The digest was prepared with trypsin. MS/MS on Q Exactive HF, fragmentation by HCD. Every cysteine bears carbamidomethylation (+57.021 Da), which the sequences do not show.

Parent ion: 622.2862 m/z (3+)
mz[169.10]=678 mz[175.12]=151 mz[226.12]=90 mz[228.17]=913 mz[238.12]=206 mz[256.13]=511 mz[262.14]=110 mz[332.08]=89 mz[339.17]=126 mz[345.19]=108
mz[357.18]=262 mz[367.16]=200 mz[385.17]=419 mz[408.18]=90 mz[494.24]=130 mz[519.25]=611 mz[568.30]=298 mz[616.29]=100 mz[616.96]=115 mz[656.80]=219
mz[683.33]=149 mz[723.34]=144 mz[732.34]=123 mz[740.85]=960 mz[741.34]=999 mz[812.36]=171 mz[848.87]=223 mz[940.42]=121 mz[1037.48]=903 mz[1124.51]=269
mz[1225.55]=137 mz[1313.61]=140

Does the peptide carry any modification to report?
None to report.

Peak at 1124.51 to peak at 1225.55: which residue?
The observed gap, 101.04, agrees with the residue mass of threonine (T), 101.05.

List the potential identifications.
PASEPASTSPQEDHQQR
Reliability: 0.99
Alternative assignments: none close

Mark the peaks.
{"y1 +R": 175.12, "y4 +HQQ": 568.30, "y5 +D": 683.33, "y6 +E": 812.36, "y7 +Q": 940.42, "y8 +P": 1037.48, "y8++": 519.25, "y9 +S": 1124.51, "y10 +T": 1225.55, "y11++ +S": 656.80, "y13++ +PA": 740.85, "y15++ +SE": 848.87, "b2 +PA": 169.10, "b3 +S": 256.13, "b4 +E": 385.17, "b8": 741.34, "y13-NH3++": 732.34, "b3-H2O": 238.12, "b4-H2O": 367.16, "b8-H2O": 723.34, "a4": 357.18, "parent-H2O+++": 616.29, "int(PQ)": 226.12}

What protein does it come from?
Calmin (CLMN, A0A5F5PTQ3), residues 815 to 831.

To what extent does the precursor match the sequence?
That is an error of +1.1 ppm, since the calculated m/z is 622.2855.

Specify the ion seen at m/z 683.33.
The ion observed at m/z 683.33 is y5. It represents the last 5 residues (DHQQR), charge 1+.